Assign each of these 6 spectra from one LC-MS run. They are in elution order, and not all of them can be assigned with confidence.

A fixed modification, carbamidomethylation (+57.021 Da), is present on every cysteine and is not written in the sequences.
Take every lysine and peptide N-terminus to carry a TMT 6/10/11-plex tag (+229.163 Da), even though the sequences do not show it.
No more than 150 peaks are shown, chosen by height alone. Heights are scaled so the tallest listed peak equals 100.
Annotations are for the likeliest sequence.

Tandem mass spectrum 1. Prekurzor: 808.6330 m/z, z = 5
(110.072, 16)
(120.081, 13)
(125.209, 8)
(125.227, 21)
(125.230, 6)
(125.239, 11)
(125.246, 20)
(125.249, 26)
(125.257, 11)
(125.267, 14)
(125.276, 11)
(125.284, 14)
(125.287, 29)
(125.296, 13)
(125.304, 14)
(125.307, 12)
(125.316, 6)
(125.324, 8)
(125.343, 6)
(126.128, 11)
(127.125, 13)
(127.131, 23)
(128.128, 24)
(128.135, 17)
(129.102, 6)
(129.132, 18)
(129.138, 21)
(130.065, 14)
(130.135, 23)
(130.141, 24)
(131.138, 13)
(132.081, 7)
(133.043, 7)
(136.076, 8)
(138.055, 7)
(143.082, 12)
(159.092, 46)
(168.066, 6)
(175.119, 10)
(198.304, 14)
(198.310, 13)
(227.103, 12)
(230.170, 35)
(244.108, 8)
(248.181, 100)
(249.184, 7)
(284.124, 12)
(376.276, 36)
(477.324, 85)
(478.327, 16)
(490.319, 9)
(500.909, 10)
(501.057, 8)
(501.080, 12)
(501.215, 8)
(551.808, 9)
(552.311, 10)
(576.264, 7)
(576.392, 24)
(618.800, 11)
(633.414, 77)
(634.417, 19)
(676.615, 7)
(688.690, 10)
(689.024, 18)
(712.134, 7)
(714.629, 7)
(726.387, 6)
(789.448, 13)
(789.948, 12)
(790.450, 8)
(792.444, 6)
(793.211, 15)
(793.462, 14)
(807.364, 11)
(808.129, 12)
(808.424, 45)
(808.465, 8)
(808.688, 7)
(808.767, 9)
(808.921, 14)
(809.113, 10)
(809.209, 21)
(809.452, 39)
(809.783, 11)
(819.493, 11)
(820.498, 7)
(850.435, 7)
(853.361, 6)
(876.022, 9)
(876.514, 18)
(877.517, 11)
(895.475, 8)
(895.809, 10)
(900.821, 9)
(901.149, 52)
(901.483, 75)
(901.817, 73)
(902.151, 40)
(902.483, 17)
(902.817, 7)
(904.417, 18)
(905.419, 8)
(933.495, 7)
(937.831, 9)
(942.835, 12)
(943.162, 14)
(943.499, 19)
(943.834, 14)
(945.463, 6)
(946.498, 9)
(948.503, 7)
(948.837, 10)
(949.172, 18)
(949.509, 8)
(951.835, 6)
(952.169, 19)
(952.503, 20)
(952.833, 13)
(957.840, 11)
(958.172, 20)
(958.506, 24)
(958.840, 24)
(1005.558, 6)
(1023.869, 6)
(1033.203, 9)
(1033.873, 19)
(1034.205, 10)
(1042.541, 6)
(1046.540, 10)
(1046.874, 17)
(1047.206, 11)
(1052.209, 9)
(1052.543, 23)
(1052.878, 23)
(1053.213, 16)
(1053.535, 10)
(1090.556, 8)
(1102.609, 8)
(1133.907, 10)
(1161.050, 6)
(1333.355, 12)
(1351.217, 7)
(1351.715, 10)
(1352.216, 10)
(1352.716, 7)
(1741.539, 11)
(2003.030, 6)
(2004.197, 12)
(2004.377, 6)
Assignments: 376.276 y1 +K, 477.324 y2 +T, 576.392 y3 +V, 633.414 y4 +G, 819.493 y5 +W, 876.514 y6 +G, 1005.558 y7 +E, 1102.609 y8 +P, 551.808 y8++, 850.435 b4, 789.448 b8++, 284.124 int. PEG, 133.043 imm(C(cam)), 136.076 imm(Y), 159.092 imm(W), 230.170 tag ion, 126.128 reporter ion, 127.125 reporter ion, 127.131 reporter ion, 128.128 reporter ion, 128.135 reporter ion, 129.132 reporter ion, 129.138 reporter ion, 130.135 reporter ion, 130.141 reporter ion, 131.138 reporter ion, 478.327 y2 M+1, 552.311 y8++ M+1, 634.417 y4 M+1, 789.948 b8++ M+1, 790.450 b8++ M+2, 820.498 y5 M+1, 877.517 y6 M+1
Possible sequences:
1. RDYWEQLKPASGRPLCPSM[+15.9949]STPEGWGVTK picked at isotope +2: fairly high
Mods: oxidation on M19
Intensity explained: 29%
Cleavages seen: 10 of 28

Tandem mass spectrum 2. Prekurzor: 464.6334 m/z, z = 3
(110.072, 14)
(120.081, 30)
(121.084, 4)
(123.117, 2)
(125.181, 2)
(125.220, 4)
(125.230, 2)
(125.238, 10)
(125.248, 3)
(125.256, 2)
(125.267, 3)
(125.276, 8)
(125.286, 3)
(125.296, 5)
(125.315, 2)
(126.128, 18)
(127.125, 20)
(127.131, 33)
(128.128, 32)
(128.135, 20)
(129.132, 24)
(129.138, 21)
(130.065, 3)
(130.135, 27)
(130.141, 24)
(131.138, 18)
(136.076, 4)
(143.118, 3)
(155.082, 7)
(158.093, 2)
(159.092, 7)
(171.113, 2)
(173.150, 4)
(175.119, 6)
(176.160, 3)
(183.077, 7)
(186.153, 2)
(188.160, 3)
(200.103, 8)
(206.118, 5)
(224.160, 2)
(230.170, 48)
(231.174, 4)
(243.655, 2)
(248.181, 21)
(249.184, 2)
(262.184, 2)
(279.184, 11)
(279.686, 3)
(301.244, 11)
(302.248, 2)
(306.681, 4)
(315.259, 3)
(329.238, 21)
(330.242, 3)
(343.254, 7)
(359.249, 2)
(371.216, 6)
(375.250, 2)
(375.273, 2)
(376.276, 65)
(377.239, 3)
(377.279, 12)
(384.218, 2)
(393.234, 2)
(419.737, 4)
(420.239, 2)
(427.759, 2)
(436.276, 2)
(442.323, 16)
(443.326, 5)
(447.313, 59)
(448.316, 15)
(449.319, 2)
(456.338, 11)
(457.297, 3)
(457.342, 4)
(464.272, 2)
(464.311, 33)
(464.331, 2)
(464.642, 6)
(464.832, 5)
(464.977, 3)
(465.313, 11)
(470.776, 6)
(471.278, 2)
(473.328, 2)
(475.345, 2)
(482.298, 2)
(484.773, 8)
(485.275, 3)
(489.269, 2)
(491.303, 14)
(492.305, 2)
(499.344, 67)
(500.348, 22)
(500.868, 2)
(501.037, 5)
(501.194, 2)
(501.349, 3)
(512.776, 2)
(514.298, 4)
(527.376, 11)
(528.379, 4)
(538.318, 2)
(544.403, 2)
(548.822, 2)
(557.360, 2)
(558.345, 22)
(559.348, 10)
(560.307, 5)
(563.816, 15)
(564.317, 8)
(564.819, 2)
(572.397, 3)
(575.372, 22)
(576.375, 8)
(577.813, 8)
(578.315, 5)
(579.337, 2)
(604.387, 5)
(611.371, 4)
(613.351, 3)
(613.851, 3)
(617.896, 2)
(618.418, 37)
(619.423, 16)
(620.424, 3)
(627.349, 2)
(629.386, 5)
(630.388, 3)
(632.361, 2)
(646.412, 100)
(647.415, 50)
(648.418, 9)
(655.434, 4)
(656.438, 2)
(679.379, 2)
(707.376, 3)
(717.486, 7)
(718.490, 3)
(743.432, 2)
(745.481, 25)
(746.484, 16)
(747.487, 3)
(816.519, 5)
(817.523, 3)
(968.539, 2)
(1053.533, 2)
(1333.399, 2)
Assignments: 376.276 y1 +K, 447.313 y2 +A, 224.160 y2++, 575.372 y3 +Q, 329.238 b1 +V, 442.323 b2 +L, 499.344 b3 +G, 646.412 b4 +F, 745.481 b5 +V, 816.519 b6 +A, 359.249 y1-NH3, 557.360 y3-H2O, 558.345 y3-NH3, 629.386 y4-NH3, 301.244 a1, 618.418 a4, 717.486 a5, 143.118 int. LG-CO, 171.113 int. LG, 200.103 int. AQ, 120.081 imm(F), 230.170 tag ion, 126.128 reporter ion, 127.125 reporter ion, 127.131 reporter ion, 128.128 reporter ion, 128.135 reporter ion, 129.132 reporter ion, 129.138 reporter ion, 130.135 reporter ion, 130.141 reporter ion, 131.138 reporter ion, 121.084 imm(F) M+1, 231.174 tag ion M+1, 302.248 a1 M+1, 330.242 b1 M+1, 377.279 y1 M+1, 443.326 b2 M+1, 448.316 y2 M+1, 449.319 y2 M+2, 500.348 b3 M+1, 559.348 y3-NH3 M+1, 576.375 y3 M+1, 619.423 a4 M+1, 620.424 a4 M+2, 630.388 y4-NH3 M+1, 647.415 b4 M+1, 648.418 b4 M+2, 718.490 a5 M+1, 746.484 b5 M+1, 747.487 b5 M+2, 817.523 b6 M+1
Possible sequences:
1. VLGFVAQAK picked at isotope +1: high
Mods: only the fixed ones
Intensity explained: 69%
Cleavages seen: 8 of 8

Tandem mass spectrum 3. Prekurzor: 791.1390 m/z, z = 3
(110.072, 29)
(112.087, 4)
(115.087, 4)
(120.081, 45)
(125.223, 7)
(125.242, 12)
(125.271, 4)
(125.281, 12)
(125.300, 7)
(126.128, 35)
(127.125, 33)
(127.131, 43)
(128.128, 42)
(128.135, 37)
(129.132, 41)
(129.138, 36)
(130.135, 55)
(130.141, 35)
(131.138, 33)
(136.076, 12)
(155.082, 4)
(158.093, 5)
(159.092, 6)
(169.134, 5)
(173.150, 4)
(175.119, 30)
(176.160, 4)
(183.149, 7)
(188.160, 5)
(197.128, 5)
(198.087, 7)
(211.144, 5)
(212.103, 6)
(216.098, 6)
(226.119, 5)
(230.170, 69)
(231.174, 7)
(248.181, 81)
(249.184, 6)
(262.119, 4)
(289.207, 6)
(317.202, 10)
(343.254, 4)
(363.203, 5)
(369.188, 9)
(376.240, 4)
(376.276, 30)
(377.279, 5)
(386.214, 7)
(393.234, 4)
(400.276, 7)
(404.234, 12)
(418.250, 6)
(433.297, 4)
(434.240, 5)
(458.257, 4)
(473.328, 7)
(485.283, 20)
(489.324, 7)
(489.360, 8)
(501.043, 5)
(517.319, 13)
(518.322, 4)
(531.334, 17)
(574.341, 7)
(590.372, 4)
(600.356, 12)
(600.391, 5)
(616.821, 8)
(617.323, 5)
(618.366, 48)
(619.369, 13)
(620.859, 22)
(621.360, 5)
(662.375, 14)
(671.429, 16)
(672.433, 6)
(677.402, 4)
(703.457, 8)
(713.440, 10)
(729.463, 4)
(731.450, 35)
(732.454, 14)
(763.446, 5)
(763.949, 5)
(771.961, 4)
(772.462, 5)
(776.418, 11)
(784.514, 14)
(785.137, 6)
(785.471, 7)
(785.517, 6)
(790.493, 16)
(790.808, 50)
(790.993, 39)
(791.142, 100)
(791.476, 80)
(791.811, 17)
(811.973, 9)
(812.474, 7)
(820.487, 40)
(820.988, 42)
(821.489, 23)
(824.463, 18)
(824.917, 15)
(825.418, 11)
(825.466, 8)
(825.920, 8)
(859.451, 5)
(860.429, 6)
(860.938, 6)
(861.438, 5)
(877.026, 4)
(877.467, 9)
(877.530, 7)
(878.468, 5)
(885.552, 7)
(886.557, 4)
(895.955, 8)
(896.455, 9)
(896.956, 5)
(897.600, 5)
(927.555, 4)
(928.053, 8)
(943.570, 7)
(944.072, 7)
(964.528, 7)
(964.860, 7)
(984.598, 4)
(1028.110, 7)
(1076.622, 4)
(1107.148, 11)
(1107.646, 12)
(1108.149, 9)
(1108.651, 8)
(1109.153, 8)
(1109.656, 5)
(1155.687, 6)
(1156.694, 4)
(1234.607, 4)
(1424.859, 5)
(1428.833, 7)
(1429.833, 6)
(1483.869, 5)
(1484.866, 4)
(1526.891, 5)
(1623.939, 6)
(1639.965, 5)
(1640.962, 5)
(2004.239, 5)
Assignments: 175.119 y1 +R, 386.214 y3 +PN, 485.283 y4 +V, 824.463 y7 +PLE, 771.961 y14++, 1639.965 y15 +P, 820.487 y15++, 877.026 y16++ +I, 927.555 y17++ +T, 317.202 b1 +S, 404.234 b2 +S, 517.319 b3 +L, 618.366 b4 +T, 731.450 b5 +I, 943.570 b16++, 158.093 y1-NH3, 369.188 y3-NH3, 1076.622 y9-NH3, 1428.833 y13-NH3, 763.446 y14-NH3++, 811.973 y15-NH3++, 600.356 b4-H2O, 713.440 b5-H2O, 289.207 a1, 376.240 a2, 489.324 a3, 590.372 a4, 703.457 a5, 785.137 precursor-NH3+++, 790.808 precursor+++, 363.203 int. PPPA, 434.240 int. PPPAA, 112.087 imm(R-NH3), 230.170 tag ion, 126.128 reporter ion, 127.125 reporter ion, 127.131 reporter ion, 128.128 reporter ion, 128.135 reporter ion, 129.132 reporter ion, 129.138 reporter ion, 130.135 reporter ion, 130.141 reporter ion, 131.138 reporter ion, 231.174 tag ion M+1, 518.322 b3 M+1, 619.369 b4 M+1, 732.454 b5 M+1, 763.949 y14-NH3++ M+1, 772.462 y14++ M+1, 785.471 precursor-NH3+++ M+1, 791.142 precursor+++ M+1, 791.476 precursor+++ M+2, 791.811 precursor+++ M+3, 812.474 y15-NH3++ M+1, 820.988 y15++ M+1, 821.489 y15++ M+2, 825.466 y7 M+1, 877.530 y16++ M+1, 928.053 y17++ M+1, 944.072 b16++ M+1, 1429.833 y13-NH3 M+1, 1640.962 y15 M+1
Possible sequences:
1. SSLTIPPPAALLRPLEVPNR picked at isotope +1: high
Mods: only the fixed ones
Intensity explained: 61%
Cleavages seen: 10 of 19

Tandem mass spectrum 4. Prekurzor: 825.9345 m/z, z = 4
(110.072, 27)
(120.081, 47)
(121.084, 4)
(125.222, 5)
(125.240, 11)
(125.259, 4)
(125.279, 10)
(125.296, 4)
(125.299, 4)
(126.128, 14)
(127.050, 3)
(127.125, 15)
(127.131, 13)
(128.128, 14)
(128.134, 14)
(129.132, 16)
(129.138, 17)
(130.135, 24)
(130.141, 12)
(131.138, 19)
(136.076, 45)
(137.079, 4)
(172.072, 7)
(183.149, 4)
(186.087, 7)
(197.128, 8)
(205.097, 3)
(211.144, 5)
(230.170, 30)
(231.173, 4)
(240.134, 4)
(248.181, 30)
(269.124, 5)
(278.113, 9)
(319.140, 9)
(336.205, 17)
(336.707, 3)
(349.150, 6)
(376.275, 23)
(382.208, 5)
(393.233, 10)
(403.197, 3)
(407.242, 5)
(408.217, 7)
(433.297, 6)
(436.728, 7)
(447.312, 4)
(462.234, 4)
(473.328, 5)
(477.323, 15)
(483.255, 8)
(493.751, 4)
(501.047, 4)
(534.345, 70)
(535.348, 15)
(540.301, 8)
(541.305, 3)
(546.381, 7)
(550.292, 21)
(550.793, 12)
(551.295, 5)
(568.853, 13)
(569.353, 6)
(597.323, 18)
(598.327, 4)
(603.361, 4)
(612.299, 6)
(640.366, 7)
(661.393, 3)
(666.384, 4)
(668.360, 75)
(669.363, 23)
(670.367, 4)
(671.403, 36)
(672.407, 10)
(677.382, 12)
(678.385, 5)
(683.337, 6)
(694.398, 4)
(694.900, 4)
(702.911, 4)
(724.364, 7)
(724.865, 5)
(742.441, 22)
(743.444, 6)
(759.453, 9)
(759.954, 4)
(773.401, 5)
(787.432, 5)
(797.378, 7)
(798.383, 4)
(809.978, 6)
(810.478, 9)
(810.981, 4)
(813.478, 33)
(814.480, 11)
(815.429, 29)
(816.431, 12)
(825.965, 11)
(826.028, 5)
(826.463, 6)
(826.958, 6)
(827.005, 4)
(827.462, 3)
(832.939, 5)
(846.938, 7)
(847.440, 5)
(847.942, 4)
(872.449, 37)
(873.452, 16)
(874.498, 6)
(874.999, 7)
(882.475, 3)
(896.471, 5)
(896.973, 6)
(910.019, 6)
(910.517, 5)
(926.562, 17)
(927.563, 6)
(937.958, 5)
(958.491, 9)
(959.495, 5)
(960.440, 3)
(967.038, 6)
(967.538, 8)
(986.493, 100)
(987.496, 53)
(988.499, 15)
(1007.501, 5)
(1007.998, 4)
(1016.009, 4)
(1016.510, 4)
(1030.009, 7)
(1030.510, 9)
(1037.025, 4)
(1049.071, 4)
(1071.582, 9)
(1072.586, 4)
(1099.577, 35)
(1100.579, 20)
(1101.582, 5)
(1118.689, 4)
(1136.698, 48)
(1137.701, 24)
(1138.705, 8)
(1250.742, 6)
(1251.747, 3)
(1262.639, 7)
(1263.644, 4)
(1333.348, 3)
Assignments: 376.275 y1 +K, 477.323 y2 +T, 534.345 y3 +G, 671.403 y4 +H, 336.205 y4++, 742.441 y5 +A, 813.478 y6 +A, 407.242 y6++, 926.562 y7 +I, 1136.698 y9 +PL, 568.853 y9++, 1250.742 y10 +N, 393.233 b1 +Y, 540.301 b2 +F, 597.323 b3 +G, 1118.689 y9-H2O, 1099.577 y18-NH3++, 183.149 int. PL-CO, 186.087 int. NA, 205.097 int. FG, 211.144 int. PL, 278.113 int. YN, 319.140 int. GGFG, 349.150 int. YNA, 462.234 int. LYNA, 603.361 int. PLIAAH, 110.072 imm(H), 120.081 imm(F), 136.076 imm(Y), 230.170 tag ion, 126.128 reporter ion, 127.125 reporter ion, 127.131 reporter ion, 128.128 reporter ion, 128.134 reporter ion, 129.132 reporter ion, 129.138 reporter ion, 130.135 reporter ion, 130.141 reporter ion, 131.138 reporter ion, 121.084 imm(F) M+1, 137.079 imm(Y) M+1, 231.173 tag ion M+1, 336.707 y4++ M+1, 535.348 y3 M+1, 541.305 b2 M+1, 569.353 y9++ M+1, 598.327 b3 M+1, 672.407 y4 M+1, 743.444 y5 M+1, 814.480 y6 M+1, 927.563 y7 M+1, 1137.701 y9 M+1, 1138.705 y9 M+2, 1251.747 y10 M+1
Possible sequences:
1. YFGGFGN[+0.9840]LYNAETILCNPLIAAHGTK: low
2. YFGGFGNLYN[+0.9840]AETILCNPLIAAHGTK: very low
3. YFGGFGNLYNAETILCNPLIAAHGTK picked at isotope +1: very low

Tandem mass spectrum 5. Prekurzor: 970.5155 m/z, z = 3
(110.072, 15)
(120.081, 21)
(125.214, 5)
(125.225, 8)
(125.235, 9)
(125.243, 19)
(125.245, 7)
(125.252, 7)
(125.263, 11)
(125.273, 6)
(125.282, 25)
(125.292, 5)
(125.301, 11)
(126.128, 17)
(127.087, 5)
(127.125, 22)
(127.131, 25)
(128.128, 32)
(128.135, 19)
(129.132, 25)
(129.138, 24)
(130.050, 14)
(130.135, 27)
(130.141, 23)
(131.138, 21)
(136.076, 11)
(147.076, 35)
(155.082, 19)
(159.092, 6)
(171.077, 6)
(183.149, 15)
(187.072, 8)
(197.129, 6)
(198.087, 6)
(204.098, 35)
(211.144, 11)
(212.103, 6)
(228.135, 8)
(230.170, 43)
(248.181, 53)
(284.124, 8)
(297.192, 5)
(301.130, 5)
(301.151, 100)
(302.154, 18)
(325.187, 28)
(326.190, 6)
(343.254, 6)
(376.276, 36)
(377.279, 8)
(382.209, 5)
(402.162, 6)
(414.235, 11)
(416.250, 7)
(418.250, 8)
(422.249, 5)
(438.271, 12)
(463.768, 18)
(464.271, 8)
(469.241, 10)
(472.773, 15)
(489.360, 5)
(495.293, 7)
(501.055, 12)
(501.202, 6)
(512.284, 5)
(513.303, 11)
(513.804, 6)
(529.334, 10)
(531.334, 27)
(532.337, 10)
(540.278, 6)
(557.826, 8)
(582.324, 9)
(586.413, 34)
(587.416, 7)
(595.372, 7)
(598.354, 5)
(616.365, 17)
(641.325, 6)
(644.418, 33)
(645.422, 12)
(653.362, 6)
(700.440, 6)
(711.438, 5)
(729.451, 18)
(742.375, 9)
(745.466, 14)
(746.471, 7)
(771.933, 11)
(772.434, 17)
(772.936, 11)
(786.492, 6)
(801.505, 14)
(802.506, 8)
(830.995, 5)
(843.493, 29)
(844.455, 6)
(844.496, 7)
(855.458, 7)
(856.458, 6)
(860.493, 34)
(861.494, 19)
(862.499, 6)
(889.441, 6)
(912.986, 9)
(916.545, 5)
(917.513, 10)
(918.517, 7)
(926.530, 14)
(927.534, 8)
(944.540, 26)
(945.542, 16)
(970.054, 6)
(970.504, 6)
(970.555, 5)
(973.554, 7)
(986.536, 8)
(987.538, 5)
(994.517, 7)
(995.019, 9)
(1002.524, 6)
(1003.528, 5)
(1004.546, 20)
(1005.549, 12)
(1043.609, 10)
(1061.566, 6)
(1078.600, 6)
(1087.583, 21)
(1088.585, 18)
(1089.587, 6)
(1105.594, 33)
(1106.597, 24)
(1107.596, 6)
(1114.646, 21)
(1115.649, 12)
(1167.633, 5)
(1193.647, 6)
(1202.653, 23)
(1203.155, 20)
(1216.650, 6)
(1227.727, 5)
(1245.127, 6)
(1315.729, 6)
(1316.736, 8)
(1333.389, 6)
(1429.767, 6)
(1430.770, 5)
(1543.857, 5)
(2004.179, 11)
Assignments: 147.076 y1 +Q, 204.098 y2 +G, 301.151 y3 +P, 414.235 y4 +L, 418.250 b2 +ST, 531.334 b3 +L, 644.418 b4 +I, 745.466 b5 +T, 860.493 b6 +D, 917.513 b7 +G, 1004.546 b8 +S, 1105.594 b9 +T, 1202.653 b10 +P, 1315.729 b11 +I, 1429.767 b12 +N, 187.072 y2-NH3, 284.124 y3-NH3, 986.536 b8-H2O, 1087.583 b9-H2O, 325.187 int. PIN, 438.271 int. PINL, 120.081 imm(F), 230.170 tag ion, 126.128 reporter ion, 127.125 reporter ion, 127.131 reporter ion, 128.128 reporter ion, 128.135 reporter ion, 129.132 reporter ion, 129.138 reporter ion, 130.135 reporter ion, 130.141 reporter ion, 131.138 reporter ion, 302.154 y3 M+1, 326.190 int. PIN M+1, 532.337 b3 M+1, 645.422 b4 M+1, 746.471 b5 M+1, 861.494 b6 M+1, 862.499 b6 M+2, 918.517 b7 M+1, 987.538 b8-H2O M+1, 1005.549 b8 M+1, 1088.585 b9-H2O M+1, 1089.587 b9-H2O M+2, 1106.597 b9 M+1, 1107.596 b9 M+2, 1316.736 b11 M+1, 1430.770 b12 M+1
Possible sequences:
1. STLITDGSTPINLFTTASGLM[+15.9949]GALPGQ picked at isotope +1: high
Mods: oxidation on M21
Intensity explained: 48%
Cleavages seen: 15 of 26

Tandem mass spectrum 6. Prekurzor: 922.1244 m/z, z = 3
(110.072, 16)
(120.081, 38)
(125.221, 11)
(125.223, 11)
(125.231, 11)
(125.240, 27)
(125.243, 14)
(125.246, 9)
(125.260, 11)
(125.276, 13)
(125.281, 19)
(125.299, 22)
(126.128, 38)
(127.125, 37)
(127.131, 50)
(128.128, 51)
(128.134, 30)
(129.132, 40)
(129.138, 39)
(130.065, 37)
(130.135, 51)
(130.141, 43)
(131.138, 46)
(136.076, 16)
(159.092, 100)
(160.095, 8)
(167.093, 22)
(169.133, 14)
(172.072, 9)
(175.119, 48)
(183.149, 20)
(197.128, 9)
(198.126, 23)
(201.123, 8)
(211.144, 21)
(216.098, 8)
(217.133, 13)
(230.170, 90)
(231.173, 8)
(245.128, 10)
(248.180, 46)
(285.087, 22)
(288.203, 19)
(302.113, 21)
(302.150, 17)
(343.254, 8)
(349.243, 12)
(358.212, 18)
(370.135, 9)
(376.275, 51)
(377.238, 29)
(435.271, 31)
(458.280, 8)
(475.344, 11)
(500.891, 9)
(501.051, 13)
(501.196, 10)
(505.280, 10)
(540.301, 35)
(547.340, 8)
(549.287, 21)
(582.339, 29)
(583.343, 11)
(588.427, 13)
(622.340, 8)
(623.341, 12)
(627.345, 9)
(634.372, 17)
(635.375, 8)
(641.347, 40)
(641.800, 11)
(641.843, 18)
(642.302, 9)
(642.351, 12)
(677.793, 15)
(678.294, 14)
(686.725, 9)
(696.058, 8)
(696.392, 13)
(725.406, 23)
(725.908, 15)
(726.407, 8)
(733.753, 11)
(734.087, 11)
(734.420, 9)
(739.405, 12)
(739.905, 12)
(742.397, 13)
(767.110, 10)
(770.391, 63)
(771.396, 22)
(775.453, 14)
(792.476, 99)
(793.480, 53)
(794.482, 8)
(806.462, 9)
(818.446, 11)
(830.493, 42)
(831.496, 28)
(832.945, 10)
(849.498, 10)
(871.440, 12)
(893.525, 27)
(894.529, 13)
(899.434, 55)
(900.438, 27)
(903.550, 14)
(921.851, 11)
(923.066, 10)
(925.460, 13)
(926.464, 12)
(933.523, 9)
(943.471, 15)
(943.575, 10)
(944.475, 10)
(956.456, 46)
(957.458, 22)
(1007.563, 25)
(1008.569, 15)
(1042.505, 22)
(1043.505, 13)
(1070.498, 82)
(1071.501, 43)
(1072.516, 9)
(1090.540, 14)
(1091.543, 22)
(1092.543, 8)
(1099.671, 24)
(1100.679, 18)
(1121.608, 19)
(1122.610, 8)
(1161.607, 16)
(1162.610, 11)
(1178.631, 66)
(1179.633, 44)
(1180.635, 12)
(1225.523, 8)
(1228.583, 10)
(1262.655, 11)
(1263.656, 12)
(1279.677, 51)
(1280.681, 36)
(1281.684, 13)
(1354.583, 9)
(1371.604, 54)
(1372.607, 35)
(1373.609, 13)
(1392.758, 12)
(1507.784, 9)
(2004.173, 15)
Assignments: 175.119 y1 +R, 288.203 y2 +I, 435.271 y3 +F, 582.339 y4 +F, 792.476 y6 +PI, 893.525 y7 +T, 1007.563 y8 +N, 1121.608 y9 +N, 1178.631 y10 +G, 1279.677 y11 +T, 1392.758 y12 +L, 1507.784 y13 +D, 377.238 b1 +F, 540.301 b2 +Y, 641.347 b3 +T, 770.391 b4 +E, 899.434 b5 +E, 956.456 b6 +G, 1070.498 b7 +N, 1371.604 b9 +WD, 775.453 y6-NH3, 1161.607 y10-NH3, 1262.655 y11-NH3, 623.341 b3-H2O, 1354.583 b9-NH3, 349.243 a1, 742.397 a4, 871.440 a5, 1042.505 a7, 172.072 int. GN, 183.149 int. PI-CO, 211.144 int. PI, 216.098 int. NT, 302.113 int. WD, 358.212 int. PIF, 505.280 int. PIFF, 120.081 imm(F), 136.076 imm(Y), 159.092 imm(W), 230.170 tag ion, 126.128 reporter ion, 127.125 reporter ion, 127.131 reporter ion, 128.128 reporter ion, 128.134 reporter ion, 129.132 reporter ion, 129.138 reporter ion, 130.135 reporter ion, 130.141 reporter ion, 131.138 reporter ion, 160.095 imm(W) M+1, 231.173 tag ion M+1, 583.343 y4 M+1, 771.396 b4 M+1, 793.480 y6 M+1, 794.482 y6 M+2, 894.529 y7 M+1, 900.438 b5 M+1, 957.458 b6 M+1, 1008.569 y8 M+1, 1043.505 a7 M+1, 1071.501 b7 M+1, 1122.610 y9 M+1, 1162.610 y10-NH3 M+1, 1179.633 y10 M+1, 1180.635 y10 M+2, 1263.656 y11-NH3 M+1, 1280.681 y11 M+1, 1281.684 y11 M+2, 1372.607 b9 M+1, 1373.609 b9 M+2
Possible sequences:
1. FYTEEGNWDLTGNNTPIFFIR picked at isotope +1: high
Mods: only the fixed ones
Intensity explained: 65%
Cleavages seen: 19 of 20

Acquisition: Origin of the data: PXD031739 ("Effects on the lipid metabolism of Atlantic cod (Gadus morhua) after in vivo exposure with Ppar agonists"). The sample was prepared from Gadus morhua. Sample conditions: material: liver. Protein cleavage by trypsin. The measurements used Q Exactive as the mass spectrometer and HCD for fragmentation.